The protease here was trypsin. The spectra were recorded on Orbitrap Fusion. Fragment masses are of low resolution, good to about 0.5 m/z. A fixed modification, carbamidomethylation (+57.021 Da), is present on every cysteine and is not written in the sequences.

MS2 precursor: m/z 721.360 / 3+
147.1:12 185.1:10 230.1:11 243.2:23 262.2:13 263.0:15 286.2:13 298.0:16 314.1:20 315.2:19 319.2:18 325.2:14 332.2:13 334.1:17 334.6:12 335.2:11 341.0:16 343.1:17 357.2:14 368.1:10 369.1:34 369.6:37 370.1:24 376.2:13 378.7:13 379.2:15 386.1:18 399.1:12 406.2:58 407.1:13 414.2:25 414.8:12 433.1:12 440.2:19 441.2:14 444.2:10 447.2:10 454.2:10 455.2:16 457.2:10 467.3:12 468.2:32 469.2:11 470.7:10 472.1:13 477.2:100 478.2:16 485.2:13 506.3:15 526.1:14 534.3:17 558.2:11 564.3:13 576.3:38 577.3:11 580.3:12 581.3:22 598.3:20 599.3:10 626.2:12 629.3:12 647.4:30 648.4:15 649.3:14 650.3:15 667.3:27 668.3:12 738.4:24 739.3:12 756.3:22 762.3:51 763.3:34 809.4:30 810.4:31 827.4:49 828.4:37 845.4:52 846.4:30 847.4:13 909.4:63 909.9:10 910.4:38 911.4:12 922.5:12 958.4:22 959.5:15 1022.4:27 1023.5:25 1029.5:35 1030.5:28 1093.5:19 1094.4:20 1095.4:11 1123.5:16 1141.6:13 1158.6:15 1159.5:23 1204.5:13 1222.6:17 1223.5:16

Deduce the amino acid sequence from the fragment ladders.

The 3+ precursor at m/z 721.360 corresponds to a neutral mass of 2161.058 Da.

y series from the C-terminal end, starting value H2O + H+ (19.018):
y1 147.1: +128.1 = K/Q
y2 262.2: +115.1 = D
y3 319.2: +57.0 = G
y4 406.2: +87.0 = S
y5 477.2: +71.0 = A
y6 576.3: +99.1 = V
y7 647.4: +71.1 = A
y8 762.3: +114.9 = D
y9 909.4: +147.1 = possibly F, or M(+15.99)
y10 1022.4: +113.0 = L/I
y11 1093.5: +71.1 = A
y12 1222.6: +129.1 = E
From the last y ion to the whole peptide (MH+): 939.5 = a gap that this step does not resolve

With a proton (1.007) as the starting point, the b ladder from the N-terminus reads:
b(n) 386.1: +385.1 = a gap that this step does not resolve
b(n) 485.2: +99.1 = V
b(n) 598.3: +113.1 = L/I
b(n) 756.3: +158.0 = a gap (could be A + S, or G + T, in either order)
b(n) 827.4: +71.1 = A

Joining the ladders at b 827.4 and y 1222.6: 113.1 = L/I

Reading, N- to C-terminus: [gap 385.1]VL[gap 158.0]ALEAL[gap 147.1]DAVASGD(K/Q) (unresolved stretches are given as masses). Leu and Ile weigh the same, so both are written L.

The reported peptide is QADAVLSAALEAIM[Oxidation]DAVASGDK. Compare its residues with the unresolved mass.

385.1 Da is QADA, whose residues add up to 385.160.
158.0 Da is SA, whose residues add up to 158.069.
147.1 Da is M[Oxidation], whose residues add up to 147.035.
Whole peptide: calculated 2161.057 Da, measured 2161.058.

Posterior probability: 99%
Peak identities:
147.1	y1+
262.2	y2+
298.0	b3-NH3+
319.2	y3+
368.1	b4-H2O+
369.1	b4-NH3+
386.1	b4+
406.2	y4+
407.1	y4+ 13C
457.2	a5+
468.2	b5-NH3+
469.2	b5-NH3+ 13C
477.2	y5+
478.2	y5+ 13C
485.2	b5+
558.2	y6-H2O+
576.3	y6+
577.3	y6+ 13C
581.3	b6-NH3+
598.3	b6+
599.3	b6+ 13C
629.3	y7-H2O+
647.4	y7+
648.4	y7+ 13C
667.3	b7-H2O+
738.4	b8-H2O+
756.3	b8+
762.3	y8+
809.4	b9-H2O+
810.4	b9-NH3+
827.4	b9+
909.4	y9+
922.5	b10-H2O+ or b19++
1022.4	y10+
1093.5	y11+
1222.6	y12+
1223.5	y12+ 13C